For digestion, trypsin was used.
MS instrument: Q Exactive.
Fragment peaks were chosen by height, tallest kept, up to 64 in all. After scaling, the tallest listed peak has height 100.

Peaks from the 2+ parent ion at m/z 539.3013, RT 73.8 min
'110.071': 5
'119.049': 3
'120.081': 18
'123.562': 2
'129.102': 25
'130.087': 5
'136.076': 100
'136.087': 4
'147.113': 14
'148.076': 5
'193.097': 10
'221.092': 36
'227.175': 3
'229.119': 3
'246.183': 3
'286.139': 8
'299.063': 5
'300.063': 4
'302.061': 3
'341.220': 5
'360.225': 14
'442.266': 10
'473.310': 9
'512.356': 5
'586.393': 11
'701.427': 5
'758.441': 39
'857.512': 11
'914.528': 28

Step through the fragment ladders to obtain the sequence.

From precursor m/z 539.3013 and charge 2+, the neutral mass comes to 1076.588 Da.

y ions read from the C-terminal end; the starting point is water plus a proton (19.018):
y1 147.113: +128.095 = K
y2 246.183: +99.070 = V
y3 360.225: +114.042 = N
y4 473.310: +113.085 = L/I
y5 586.393: +113.083 = L/I
y6 701.427: +115.034 = D
y7 758.441: +57.014 = G
y8 857.512: +99.071 = V
y9 914.528: +57.016 = G
MH+ - last y ion: 163.07 = Y

Assigned peptide YGVGDLLNVK, theoretical mass 1076.587 Da. Caveat: nothing in these steps tells L from I.

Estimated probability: 99%
Matched peaks: y1-H2O+ 129.10, y1-NH3+ 130.09, immonium Y 136.08, y1+ 147.11, a2+ 193.10, b2+ 221.09, int. LL 227.18, int. DL 229.12, y2+ 246.18, int. GDL 286.14, int. LLN 341.22, y3+ 360.23, y4+ 473.31, y5+ 586.39, y6+ 701.43, y7+ 758.44, y8+ 857.51, y9+ 914.53